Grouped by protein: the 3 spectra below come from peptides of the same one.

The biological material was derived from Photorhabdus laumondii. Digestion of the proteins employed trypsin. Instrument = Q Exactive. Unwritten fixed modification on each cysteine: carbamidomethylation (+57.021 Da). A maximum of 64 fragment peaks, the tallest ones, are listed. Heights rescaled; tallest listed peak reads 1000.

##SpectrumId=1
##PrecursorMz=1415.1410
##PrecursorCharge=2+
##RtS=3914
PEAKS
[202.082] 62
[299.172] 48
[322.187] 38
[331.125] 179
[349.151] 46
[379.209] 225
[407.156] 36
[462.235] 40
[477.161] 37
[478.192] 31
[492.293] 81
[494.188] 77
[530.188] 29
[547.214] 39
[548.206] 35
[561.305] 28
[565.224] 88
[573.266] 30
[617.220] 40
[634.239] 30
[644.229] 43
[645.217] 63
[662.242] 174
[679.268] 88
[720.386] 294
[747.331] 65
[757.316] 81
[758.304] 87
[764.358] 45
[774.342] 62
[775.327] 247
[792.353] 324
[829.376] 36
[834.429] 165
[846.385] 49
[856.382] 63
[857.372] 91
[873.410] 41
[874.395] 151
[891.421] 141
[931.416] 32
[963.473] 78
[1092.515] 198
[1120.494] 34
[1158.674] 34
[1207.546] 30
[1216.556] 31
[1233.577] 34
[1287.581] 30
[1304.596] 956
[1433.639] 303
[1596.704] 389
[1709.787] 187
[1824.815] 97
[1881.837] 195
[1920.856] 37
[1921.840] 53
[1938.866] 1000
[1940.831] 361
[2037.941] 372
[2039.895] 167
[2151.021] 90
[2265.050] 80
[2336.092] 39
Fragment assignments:
y2	322.19
y3	379.21
y4	492.29
y6	720.39
y7	834.43
y8	963.47
y9	1092.52
y10	1207.55
y11	1304.60
y12	1433.64
y13	1596.70
y14	1709.79
y15	1824.82
y16	1881.84
y17	1938.87
y18	2037.94
y19	2151.02
y20	2265.05
y21	2336.09
b2	202.08
b3	331.13
b4	494.19
b5	565.22
b6	679.27
b7	792.35
b8	891.42
b11	1120.49
b12	1233.58
y14-H2O(2+)	846.39
y17-H2O	1920.86
y17-NH3	1921.84
b4-NH3	477.16
b5-H2O	547.21
b6-NH3	662.24
b7-H2O	774.34
b7-NH3	775.33
b8-H2O	873.41
b8-NH3	874.40
b9-NH3	931.42
b12-NH3	1216.56
a7	764.36
int. ANL	299.17
int. YAN	349.15
int. NEY	407.16
int. YANL	462.24
int. NEYA	478.19
Candidate peptides:
1. SNEYANLVGGDIYEPDEENPMLGFR: 0.99

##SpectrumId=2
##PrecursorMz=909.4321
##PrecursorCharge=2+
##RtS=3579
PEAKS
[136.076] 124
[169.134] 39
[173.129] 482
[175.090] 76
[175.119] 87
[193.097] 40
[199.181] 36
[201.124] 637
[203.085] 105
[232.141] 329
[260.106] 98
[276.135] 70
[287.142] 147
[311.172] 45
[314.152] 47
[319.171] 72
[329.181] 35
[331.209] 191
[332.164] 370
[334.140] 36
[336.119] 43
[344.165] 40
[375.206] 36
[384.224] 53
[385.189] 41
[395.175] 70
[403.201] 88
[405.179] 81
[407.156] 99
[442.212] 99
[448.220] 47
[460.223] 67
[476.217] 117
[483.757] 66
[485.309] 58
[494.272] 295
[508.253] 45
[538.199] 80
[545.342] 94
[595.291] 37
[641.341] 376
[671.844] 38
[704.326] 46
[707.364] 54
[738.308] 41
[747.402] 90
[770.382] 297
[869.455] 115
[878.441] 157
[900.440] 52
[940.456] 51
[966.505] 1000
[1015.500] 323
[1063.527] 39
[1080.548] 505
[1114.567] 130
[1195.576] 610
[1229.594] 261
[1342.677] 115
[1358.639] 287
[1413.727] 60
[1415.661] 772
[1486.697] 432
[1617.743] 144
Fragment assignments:
y1	175.12
y2	232.14
y3	331.21
y4	494.27
y5	641.34
y6	770.38
y7	869.46
y8	966.51
y8(2+)	483.76
y9	1080.55
y10	1195.58
y11	1358.64
y12	1415.66
y13	1486.70
y14	1617.74
b2	201.12
b3	332.16
b4	403.20
b5	460.22
b7	738.31
y9-NH3	1063.53
b3-H2O	314.15
b4-H2O	385.19
b5-H2O	442.21
a2	173.13
a4	375.21
int. MA-CO	175.09
int. MA	203.09
int. MAG	260.11
int. NPV	311.17
int. GYD	336.12
int. AGYD	407.16
Y immonium	136.08
Candidate peptides:
1. SLMAGYDNPVEFYVGR: 0.99

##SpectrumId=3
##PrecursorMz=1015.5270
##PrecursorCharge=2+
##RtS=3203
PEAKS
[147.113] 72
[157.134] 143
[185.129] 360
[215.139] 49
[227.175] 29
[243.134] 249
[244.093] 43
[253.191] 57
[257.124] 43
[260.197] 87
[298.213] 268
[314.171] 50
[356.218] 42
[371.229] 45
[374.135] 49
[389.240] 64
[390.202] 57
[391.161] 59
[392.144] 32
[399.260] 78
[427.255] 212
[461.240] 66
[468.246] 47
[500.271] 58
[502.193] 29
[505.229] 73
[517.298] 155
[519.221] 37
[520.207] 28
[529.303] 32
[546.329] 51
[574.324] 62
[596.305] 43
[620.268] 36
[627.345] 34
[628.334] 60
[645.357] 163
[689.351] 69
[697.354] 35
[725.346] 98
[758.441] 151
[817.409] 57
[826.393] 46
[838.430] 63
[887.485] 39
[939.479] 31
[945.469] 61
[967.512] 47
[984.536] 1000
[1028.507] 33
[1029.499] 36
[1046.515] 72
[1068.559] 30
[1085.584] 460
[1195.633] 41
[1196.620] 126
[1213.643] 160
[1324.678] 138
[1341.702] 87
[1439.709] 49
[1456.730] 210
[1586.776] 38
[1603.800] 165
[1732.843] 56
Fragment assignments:
y1	147.11
y2	260.20
y3	389.24
y4	517.30
y5	645.36
y6	758.44
y7	887.49
y8	984.54
y9	1085.58
y10	1213.64
y11	1341.70
y12	1456.73
y13	1603.80
y14	1732.84
b2	185.13
b3	298.21
b4	427.26
b5	574.32
b6	689.35
b7	817.41
b8	945.47
b9	1046.52
y3-H2O	371.23
y4-NH3	500.27
y5-H2O	627.35
y5-NH3	628.33
y8-NH3	967.51
y9-NH3	1068.56
y10-H2O	1195.63
y10-NH3	1196.62
y11-NH3	1324.68
y12-NH3	1439.71
y13-NH3	1586.78
b9-H2O	1028.51
a2	157.13
a4	399.26
a5	546.33
int. LE-CO	215.14
int. LL	227.18
int. LE	243.13
int. DQ	244.09
int. QQ	257.12
int. LLE	356.22
int. EFD-H2O	374.14
int. LEF	390.20
int. FDQ	391.16
int. EFD	392.14
int. PELQ	468.25
int. LEFD	505.23
int. FDQQ	519.22
int. EFDQ	520.21
int. PELQQ	596.31
int. PELQQE	725.35
b9-H2O isotope	1029.50
Candidate peptides:
1. ALLEFDQQTPELQQEIK: 0.99

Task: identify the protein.
Phosphoenolpyruvate synthase (ppsA, A0A6L9JID2).

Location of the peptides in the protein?
ALLEFDQQTPELQQEIK (527-543), SLMAGYDNPVEFYVGR (544-559), SNEYANLVGGDIYEPDEENPMLGFR (585-609).

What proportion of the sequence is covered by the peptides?
Of the 792 residues in the protein, the peptides cover 58, or 7%.